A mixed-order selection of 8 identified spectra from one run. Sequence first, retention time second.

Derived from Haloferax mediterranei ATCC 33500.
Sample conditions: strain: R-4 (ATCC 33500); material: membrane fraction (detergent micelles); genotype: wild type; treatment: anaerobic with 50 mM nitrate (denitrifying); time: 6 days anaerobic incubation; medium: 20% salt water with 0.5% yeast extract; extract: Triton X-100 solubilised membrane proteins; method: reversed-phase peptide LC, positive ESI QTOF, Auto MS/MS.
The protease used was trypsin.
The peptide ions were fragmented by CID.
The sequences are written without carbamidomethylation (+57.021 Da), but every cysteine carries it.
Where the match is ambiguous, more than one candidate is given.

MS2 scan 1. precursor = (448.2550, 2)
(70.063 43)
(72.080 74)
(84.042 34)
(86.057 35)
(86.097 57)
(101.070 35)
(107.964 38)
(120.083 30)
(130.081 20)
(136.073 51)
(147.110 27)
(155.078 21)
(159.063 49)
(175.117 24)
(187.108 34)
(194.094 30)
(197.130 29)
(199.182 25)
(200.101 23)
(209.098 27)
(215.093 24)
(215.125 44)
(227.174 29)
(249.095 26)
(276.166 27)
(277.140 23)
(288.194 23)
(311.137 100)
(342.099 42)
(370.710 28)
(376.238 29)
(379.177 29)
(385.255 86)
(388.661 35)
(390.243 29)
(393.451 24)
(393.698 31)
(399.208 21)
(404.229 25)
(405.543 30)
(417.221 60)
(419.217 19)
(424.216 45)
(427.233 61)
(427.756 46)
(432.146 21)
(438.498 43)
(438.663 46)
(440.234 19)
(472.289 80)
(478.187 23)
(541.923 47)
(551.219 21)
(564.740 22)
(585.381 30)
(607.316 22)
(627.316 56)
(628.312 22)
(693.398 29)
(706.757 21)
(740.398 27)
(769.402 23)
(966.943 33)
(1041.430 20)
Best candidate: [Gln->pyro-Glu]-QAQLSPLR, probability 0.95
Ion assignments:
(70.063 43) imm P
(72.080 74) none
(84.042 34) none
(86.057 35) none
(86.097 57) imm L/I
(101.070 35) imm Q
(107.964 38) none
(120.083 30) none
(130.081 20) none
(136.073 51) none
(147.110 27) none
(155.078 21) none
(159.063 49) none
(175.117 24) y1+
(187.108 34) none
(194.094 30) none
(197.130 29) none
(199.182 25) none
(200.101 23) none
(209.098 27) none
(215.093 24) none
(215.125 44) none
(227.174 29) none
(249.095 26) none
(276.166 27) none
(277.140 23) none
(288.194 23) none
(311.137 100) b3+
(342.099 42) none
(370.710 28) none
(376.238 29) none
(379.177 29) none
(385.255 86) y3+
(388.661 35) none
(390.243 29) none
(393.451 24) none
(393.698 31) none
(399.208 21) none
(404.229 25) none
(405.543 30) none
(417.221 60) none
(419.217 19) none
(424.216 45) b4+
(427.233 61) none
(427.756 46) none
(432.146 21) none
(438.498 43) none
(438.663 46) none
(440.234 19) none
(472.289 80) y4+
(478.187 23) none
(541.923 47) none
(551.219 21) none
(564.740 22) none
(585.381 30) y5+
(607.316 22) none
(627.316 56) none
(628.312 22) none
(693.398 29) none
(706.757 21) none
(740.398 27) none
(769.402 23) none
(966.943 33) none
(1041.430 20) none
Elution time: 49.9 minutes

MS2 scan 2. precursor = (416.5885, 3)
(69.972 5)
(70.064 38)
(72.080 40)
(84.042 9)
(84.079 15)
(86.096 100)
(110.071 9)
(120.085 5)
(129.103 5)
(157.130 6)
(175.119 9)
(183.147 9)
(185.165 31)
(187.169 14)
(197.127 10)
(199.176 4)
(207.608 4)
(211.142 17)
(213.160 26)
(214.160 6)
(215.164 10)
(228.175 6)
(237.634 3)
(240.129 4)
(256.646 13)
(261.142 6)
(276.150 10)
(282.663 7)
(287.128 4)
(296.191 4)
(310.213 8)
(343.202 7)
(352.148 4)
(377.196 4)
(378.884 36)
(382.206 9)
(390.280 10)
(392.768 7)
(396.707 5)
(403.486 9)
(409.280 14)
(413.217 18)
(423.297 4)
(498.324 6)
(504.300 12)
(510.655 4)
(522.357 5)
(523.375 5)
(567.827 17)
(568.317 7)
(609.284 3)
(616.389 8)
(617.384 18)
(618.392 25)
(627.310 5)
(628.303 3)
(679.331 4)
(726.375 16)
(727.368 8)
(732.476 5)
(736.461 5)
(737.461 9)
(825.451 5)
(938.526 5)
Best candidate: LPVLVVDVHEK, probability 0.90
Ion assignments:
(69.972 5) none
(70.064 38) imm P
(72.080 40) imm V
(84.042 9) none
(84.079 15) imm K-NH3
(86.096 100) imm L/I
(110.071 9) imm H
(120.085 5) none
(129.103 5) y1-H2O+
(157.130 6) none
(175.119 9) none
(183.147 9) a2+
(185.165 31) VL-CO internal
(187.169 14) none
(197.127 10) PV internal
(199.176 4) none
(207.608 4) none
(211.142 17) b2+
(213.160 26) VL internal
(214.160 6) none
(215.164 10) none
(228.175 6) none
(237.634 3) none
(240.129 4) none
(256.646 13) y4++
(261.142 6) none
(276.150 10) y2+
(282.663 7) none
(287.128 4) none
(296.191 4) none
(310.213 8) b3+
(343.202 7) none
(352.148 4) none
(377.196 4) none
(378.884 36) none
(382.206 9) none
(390.280 10) none
(392.768 7) none
(396.707 5) none
(403.486 9) none
(409.280 14) PVLV internal
(413.217 18) y3+
(423.297 4) b4+
(498.324 6) none
(504.300 12) none
(510.655 4) none
(522.357 5) b5+
(523.375 5) none
(567.827 17) y10++
(568.317 7) none
(609.284 3) none
(616.389 8) none
(617.384 18) none
(618.392 25) none
(627.310 5) y5+
(628.303 3) none
(679.331 4) none
(726.375 16) y6+
(727.368 8) none
(732.476 5) none
(736.461 5) b7+
(737.461 9) none
(825.451 5) y7+
(938.526 5) y8+
Elution time: 61.6 minutes

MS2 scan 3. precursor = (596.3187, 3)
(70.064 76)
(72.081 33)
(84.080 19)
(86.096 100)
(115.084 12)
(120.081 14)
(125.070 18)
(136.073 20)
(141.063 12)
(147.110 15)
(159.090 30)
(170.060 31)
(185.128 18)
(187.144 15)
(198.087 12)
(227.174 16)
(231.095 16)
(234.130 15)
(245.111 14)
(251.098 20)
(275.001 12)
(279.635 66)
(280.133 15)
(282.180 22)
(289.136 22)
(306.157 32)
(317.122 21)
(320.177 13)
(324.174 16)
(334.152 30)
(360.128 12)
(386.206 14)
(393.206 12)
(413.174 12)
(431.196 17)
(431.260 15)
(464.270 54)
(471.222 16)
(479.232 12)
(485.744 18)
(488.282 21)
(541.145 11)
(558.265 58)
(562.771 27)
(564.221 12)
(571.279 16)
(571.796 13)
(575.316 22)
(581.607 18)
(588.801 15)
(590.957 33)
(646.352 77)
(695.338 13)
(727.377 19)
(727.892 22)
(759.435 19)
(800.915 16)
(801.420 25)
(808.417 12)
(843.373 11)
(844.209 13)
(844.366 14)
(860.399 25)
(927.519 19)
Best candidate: WFGKDPEPALASGLGGGK, probability 0.90
Ion assignments:
(70.064 76) imm P
(72.081 33) none
(84.080 19) imm K-NH3
(86.096 100) imm L/I
(115.084 12) none
(120.081 14) imm F
(125.070 18) none
(136.073 20) none
(141.063 12) none
(147.110 15) none
(159.090 30) imm W
(170.060 31) none
(185.128 18) AL internal
(187.144 15) none
(198.087 12) none
(227.174 16) none
(231.095 16) none
(234.130 15) none
(245.111 14) none
(251.098 20) none
(275.001 12) none
(279.635 66) none
(280.133 15) none
(282.180 22) PAL internal
(289.136 22) none
(306.157 32) a2+
(317.122 21) none
(320.177 13) none
(324.174 16) none
(334.152 30) b2+
(360.128 12) none
(386.206 14) none
(393.206 12) none
(413.174 12) none
(431.196 17) none
(431.260 15) y5+
(464.270 54) y11++
(471.222 16) none
(479.232 12) b8++
(485.744 18) none
(488.282 21) y6+
(541.145 11) none
(558.265 58) none
(562.771 27) b10-NH3++
(564.221 12) none
(571.279 16) b10++
(571.796 13) none
(575.316 22) y7+
(581.607 18) none
(588.801 15) none
(590.957 33) none
(646.352 77) y8+
(695.338 13) none
(727.377 19) y16++
(727.892 22) none
(759.435 19) y9+
(800.915 16) y17++
(801.420 25) y17++ M+1
(808.417 12) none
(843.373 11) b7-NH3+
(844.209 13) none
(844.366 14) none
(860.399 25) b7+
(927.519 19) y11+
Elution time: 65.6 minutes

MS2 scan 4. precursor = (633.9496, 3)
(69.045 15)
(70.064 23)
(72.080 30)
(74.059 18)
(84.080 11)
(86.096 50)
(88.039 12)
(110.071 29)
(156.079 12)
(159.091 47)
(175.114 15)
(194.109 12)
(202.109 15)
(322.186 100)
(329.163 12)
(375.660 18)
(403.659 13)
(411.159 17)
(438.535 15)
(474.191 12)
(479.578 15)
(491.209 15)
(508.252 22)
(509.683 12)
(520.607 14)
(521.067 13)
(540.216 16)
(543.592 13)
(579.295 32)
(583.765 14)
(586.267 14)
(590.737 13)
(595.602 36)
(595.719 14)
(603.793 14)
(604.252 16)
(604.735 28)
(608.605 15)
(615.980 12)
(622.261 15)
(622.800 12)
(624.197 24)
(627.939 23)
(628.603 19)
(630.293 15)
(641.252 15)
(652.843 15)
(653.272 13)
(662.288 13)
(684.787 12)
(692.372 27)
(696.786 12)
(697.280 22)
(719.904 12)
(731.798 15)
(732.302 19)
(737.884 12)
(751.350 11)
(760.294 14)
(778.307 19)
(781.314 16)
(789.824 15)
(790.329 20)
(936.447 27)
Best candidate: DGTHTEHWDELAADFR, probability 0.99
Ion assignments:
(69.045 15) none
(70.064 23) none
(72.080 30) none
(74.059 18) imm T
(84.080 11) none
(86.096 50) imm L/I
(88.039 12) a1+
(110.071 29) imm H
(156.079 12) none
(159.091 47) imm W
(175.114 15) none
(194.109 12) none
(202.109 15) none
(322.186 100) y2+
(329.163 12) none
(375.660 18) none
(403.659 13) none
(411.159 17) b4+
(438.535 15) none
(474.191 12) none
(479.578 15) none
(491.209 15) none
(508.252 22) y4+
(509.683 12) none
(520.607 14) none
(521.067 13) none
(540.216 16) b9++
(543.592 13) none
(579.295 32) y5+
(583.765 14) none
(586.267 14) none
(590.737 13) none
(595.602 36) y15+++
(595.719 14) b10-H2O++
(603.793 14) none
(604.252 16) none
(604.735 28) b10++
(608.605 15) none
(615.980 12) none
(622.261 15) none
(622.800 12) none
(624.197 24) none
(627.939 23) prec-H2O+++
(628.603 19) none
(630.293 15) y10++
(641.252 15) b6+
(652.843 15) none
(653.272 13) none
(662.288 13) none
(684.787 12) none
(692.372 27) y6+
(696.786 12) b12++
(697.280 22) none
(719.904 12) none
(731.798 15) none
(732.302 19) b13++
(737.884 12) none
(751.350 11) none
(760.294 14) b7-H2O+
(778.307 19) b7+
(781.314 16) none
(789.824 15) b14++
(790.329 20) b14++ M+1
(936.447 27) y8+
Elution time: 63.3 minutes

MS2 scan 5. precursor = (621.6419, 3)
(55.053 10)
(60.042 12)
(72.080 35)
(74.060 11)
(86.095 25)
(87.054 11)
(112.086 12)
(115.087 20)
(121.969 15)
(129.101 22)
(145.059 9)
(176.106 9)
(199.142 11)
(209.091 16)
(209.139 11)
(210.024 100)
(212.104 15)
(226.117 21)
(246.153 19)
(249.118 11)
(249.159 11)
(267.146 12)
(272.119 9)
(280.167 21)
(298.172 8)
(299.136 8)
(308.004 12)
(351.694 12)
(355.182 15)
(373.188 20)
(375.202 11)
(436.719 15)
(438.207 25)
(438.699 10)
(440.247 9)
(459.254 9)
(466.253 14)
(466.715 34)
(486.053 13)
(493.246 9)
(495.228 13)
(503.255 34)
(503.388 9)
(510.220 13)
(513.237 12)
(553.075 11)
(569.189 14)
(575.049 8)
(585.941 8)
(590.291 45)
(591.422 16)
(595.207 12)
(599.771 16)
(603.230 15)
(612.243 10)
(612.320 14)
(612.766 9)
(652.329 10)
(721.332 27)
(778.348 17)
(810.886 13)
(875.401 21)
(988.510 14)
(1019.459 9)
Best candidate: DKPVTFGVSGPGMSGAEAR, probability 0.99
Ion assignments:
(55.053 10) none
(60.042 12) none
(72.080 35) imm V
(74.060 11) imm T
(86.095 25) none
(87.054 11) none
(112.086 12) imm R-NH3
(115.087 20) none
(121.969 15) none
(129.101 22) none
(145.059 9) none
(176.106 9) none
(199.142 11) none
(209.091 16) none
(209.139 11) none
(210.024 100) none
(212.104 15) GPG internal
(226.117 21) b2-H2O+
(246.153 19) y2+
(249.118 11) none
(249.159 11) none
(267.146 12) none
(272.119 9) none
(280.167 21) none
(298.172 8) none
(299.136 8) SGPG internal
(308.004 12) none
(351.694 12) none
(355.182 15) none
(373.188 20) none
(375.202 11) y3+
(436.719 15) none
(438.207 25) y9++
(438.699 10) none
(440.247 9) b4+
(459.254 9) none
(466.253 14) b9++
(466.715 34) y10++
(486.053 13) none
(493.246 9) none
(495.228 13) none
(503.255 34) y5+
(503.388 9) none
(510.220 13) none
(513.237 12) none
(553.075 11) none
(569.189 14) none
(575.049 8) none
(585.941 8) none
(590.291 45) y6+
(591.422 16) none
(595.207 12) none
(599.771 16) none
(603.230 15) none
(612.243 10) none
(612.320 14) none
(612.766 9) none
(652.329 10) none
(721.332 27) y7+
(778.348 17) y8+
(810.886 13) none
(875.401 21) y9+
(988.510 14) b10+
(1019.459 9) y11+
Elution time: 51.3 minutes

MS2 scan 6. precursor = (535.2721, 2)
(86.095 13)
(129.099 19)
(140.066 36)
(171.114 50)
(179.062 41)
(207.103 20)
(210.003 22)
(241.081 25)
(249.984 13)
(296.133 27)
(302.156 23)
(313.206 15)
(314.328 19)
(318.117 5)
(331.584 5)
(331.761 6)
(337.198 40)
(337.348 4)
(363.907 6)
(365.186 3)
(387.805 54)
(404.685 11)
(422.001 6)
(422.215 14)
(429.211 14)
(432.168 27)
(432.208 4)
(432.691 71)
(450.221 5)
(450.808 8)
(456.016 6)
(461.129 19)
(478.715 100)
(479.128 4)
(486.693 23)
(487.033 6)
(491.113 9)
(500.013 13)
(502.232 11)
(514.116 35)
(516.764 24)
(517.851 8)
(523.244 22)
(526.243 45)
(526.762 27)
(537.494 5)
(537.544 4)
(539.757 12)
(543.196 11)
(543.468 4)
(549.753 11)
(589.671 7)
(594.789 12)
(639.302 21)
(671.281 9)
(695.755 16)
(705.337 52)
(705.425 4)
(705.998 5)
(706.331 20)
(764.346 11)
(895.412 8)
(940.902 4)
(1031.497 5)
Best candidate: LGGHGENVMR, probability 0.90
Ion assignments:
(86.095 13) imm L/I
(129.099 19) none
(140.066 36) none
(171.114 50) b2+
(179.062 41) none
(207.103 20) none
(210.003 22) none
(241.081 25) none
(249.984 13) none
(296.133 27) none
(302.156 23) none
(313.206 15) none
(314.328 19) none
(318.117 5) none
(331.584 5) none
(331.761 6) none
(337.198 40) none
(337.348 4) none
(363.907 6) none
(365.186 3) none
(387.805 54) none
(404.685 11) none
(422.001 6) none
(422.215 14) b5+
(429.211 14) none
(432.168 27) none
(432.208 4) none
(432.691 71) none
(450.221 5) none
(450.808 8) none
(456.016 6) none
(461.129 19) none
(478.715 100) y9++
(479.128 4) none
(486.693 23) none
(487.033 6) none
(491.113 9) none
(500.013 13) none
(502.232 11) none
(514.116 35) none
(516.764 24) none
(517.851 8) none
(523.244 22) none
(526.243 45) none
(526.762 27) none
(537.494 5) none
(537.544 4) none
(539.757 12) none
(543.196 11) none
(543.468 4) none
(549.753 11) none
(589.671 7) none
(594.789 12) none
(639.302 21) none
(671.281 9) none
(695.755 16) none
(705.337 52) y6+
(705.425 4) none
(705.998 5) none
(706.331 20) none
(764.346 11) none
(895.412 8) b9+
(940.902 4) none
(1031.497 5) none
Elution time: 17.4 minutes

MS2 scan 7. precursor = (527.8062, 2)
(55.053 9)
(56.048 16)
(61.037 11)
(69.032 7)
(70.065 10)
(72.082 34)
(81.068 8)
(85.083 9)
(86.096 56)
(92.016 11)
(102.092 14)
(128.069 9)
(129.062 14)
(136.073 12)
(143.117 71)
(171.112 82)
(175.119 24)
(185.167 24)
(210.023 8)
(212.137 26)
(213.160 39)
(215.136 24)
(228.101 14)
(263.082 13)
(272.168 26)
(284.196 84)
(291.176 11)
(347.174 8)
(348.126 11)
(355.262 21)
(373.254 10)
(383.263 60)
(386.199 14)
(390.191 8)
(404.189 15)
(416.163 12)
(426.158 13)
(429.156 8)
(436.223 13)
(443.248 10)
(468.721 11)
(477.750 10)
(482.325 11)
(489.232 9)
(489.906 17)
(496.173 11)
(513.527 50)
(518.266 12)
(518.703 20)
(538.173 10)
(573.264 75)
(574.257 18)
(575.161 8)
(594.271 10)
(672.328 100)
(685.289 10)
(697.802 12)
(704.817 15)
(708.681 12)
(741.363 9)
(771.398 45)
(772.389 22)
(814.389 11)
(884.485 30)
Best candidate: AVLVVGDEPR, probability 0.90
Ion assignments:
(55.053 9) none
(56.048 16) none
(61.037 11) none
(69.032 7) none
(70.065 10) imm P
(72.082 34) imm V
(81.068 8) none
(85.083 9) none
(86.096 56) imm L/I
(92.016 11) none
(102.092 14) none
(128.069 9) none
(129.062 14) none
(136.073 12) none
(143.117 71) a2+
(171.112 82) b2+
(175.119 24) y1+
(185.167 24) none
(210.023 8) none
(212.137 26) none
(213.160 39) VL internal
(215.136 24) none
(228.101 14) none
(263.082 13) none
(272.168 26) y2+
(284.196 84) b3+
(291.176 11) none
(347.174 8) none
(348.126 11) none
(355.262 21) none
(373.254 10) none
(383.263 60) b4+
(386.199 14) y7++
(390.191 8) none
(404.189 15) none
(416.163 12) none
(426.158 13) none
(429.156 8) none
(436.223 13) none
(443.248 10) none
(468.721 11) none
(477.750 10) none
(482.325 11) b5+
(489.232 9) none
(489.906 17) none
(496.173 11) none
(513.527 50) none
(518.266 12) none
(518.703 20) none
(538.173 10) none
(573.264 75) y5+
(574.257 18) none
(575.161 8) none
(594.271 10) none
(672.328 100) y6+
(685.289 10) none
(697.802 12) none
(704.817 15) none
(708.681 12) none
(741.363 9) none
(771.398 45) y7+
(772.389 22) none
(814.389 11) none
(884.485 30) y8+
Elution time: 43.0 minutes

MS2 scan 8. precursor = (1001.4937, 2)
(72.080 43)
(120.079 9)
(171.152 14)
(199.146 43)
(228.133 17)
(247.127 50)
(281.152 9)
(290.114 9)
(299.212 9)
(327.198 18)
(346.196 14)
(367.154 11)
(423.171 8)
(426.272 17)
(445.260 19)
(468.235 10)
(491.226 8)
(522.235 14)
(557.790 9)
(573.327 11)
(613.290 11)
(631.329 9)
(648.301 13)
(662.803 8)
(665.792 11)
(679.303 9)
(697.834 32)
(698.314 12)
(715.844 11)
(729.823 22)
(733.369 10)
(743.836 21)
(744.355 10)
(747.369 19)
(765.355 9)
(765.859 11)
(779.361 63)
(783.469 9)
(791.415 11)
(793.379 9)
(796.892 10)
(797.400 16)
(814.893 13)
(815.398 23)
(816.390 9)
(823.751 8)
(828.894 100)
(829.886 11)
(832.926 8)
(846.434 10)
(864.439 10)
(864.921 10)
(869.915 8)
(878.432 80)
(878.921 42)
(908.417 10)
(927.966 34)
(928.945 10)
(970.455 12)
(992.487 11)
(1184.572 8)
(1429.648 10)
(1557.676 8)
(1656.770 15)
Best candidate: YVCVPHEQLGM[Oxidation]VGAVVVE, probability 0.98
Ion assignments:
(72.080 43) imm V
(120.079 9) none
(171.152 14) none
(199.146 43) none
(228.133 17) VGA internal
(247.127 50) y2+
(281.152 9) none
(290.114 9) none
(299.212 9) none
(327.198 18) none
(346.196 14) y3+
(367.154 11) none
(423.171 8) b3+
(426.272 17) none
(445.260 19) y4+
(468.235 10) none
(491.226 8) none
(522.235 14) b4+
(557.790 9) none
(573.327 11) y6+
(613.290 11) none
(631.329 9) none
(648.301 13) none
(662.803 8) none
(665.792 11) b11++
(679.303 9) none
(697.834 32) none
(698.314 12) none
(715.844 11) none
(729.823 22) none
(733.369 10) none
(743.836 21) b13++
(744.355 10) none
(747.369 19) none
(765.355 9) none
(765.859 11) none
(779.361 63) b14++
(783.469 9) none
(791.415 11) none
(793.379 9) none
(796.892 10) none
(797.400 16) none
(814.893 13) none
(815.398 23) none
(816.390 9) none
(823.751 8) none
(828.894 100) b15++
(829.886 11) none
(832.926 8) none
(846.434 10) none
(864.439 10) none
(864.921 10) none
(869.915 8) b16-NH3++
(878.432 80) b16++
(878.921 42) none
(908.417 10) none
(927.966 34) b17++
(928.945 10) none
(970.455 12) none
(992.487 11) prec-H2O++
(1184.572 8) none
(1429.648 10) b12+
(1557.676 8) none
(1656.770 15) b15+
Elution time: 72.1 minutes